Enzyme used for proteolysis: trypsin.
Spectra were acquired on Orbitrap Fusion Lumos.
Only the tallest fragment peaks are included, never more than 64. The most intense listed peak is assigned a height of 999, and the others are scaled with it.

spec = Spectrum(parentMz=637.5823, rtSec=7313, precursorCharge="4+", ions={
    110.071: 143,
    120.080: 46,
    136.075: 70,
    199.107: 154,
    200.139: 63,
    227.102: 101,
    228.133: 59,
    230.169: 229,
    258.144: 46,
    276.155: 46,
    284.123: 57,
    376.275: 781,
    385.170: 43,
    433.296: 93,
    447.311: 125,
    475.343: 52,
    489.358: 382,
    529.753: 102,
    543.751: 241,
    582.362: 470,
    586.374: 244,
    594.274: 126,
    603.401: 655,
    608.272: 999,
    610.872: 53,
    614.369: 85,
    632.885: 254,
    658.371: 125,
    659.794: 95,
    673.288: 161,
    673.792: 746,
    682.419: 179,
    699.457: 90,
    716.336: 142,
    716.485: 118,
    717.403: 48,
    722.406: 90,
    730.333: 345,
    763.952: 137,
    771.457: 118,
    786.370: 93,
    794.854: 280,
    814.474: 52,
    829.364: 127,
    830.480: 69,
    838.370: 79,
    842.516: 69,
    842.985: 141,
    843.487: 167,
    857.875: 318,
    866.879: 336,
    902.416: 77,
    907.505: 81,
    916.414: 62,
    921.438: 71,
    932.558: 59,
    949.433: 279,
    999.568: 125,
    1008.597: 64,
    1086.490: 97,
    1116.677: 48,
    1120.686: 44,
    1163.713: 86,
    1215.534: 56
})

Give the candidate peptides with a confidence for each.
TREGNDLYHEMIESGVINLK[+229.1629]
Confidence: confident, 99%

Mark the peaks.
H immonium: 110.071
Y immonium: 136.075
int. IN-CO: 200.139
int. IN: 228.133
intact tag: 230.169
y1: 376.275
y2: 489.358
b9 2+: 543.751
y3-NH3: 586.374
y3: 603.401
b10 2+: 608.272
y10-NH3 2+: 658.371
b6: 673.288
b11 2+: 673.792
y4-NH3: 699.457
y4: 716.485
y11-H2O 2+: 722.406
b12 2+: 730.333
b7: 786.370
b13 2+: 794.854
b14-H2O 2+: 829.364
b14 2+: 838.370
b15-H2O 2+: 857.875
b15 2+: 866.879
b16 2+: 916.414
a8: 921.438
b8: 949.433
b9: 1086.490
b10: 1215.534

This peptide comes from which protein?
ATP synthase subunit beta (ATP5F1B, A0ABI7XJT4), residues 240 to 259; the same sequence is also encoded elsewhere (other genes: 1).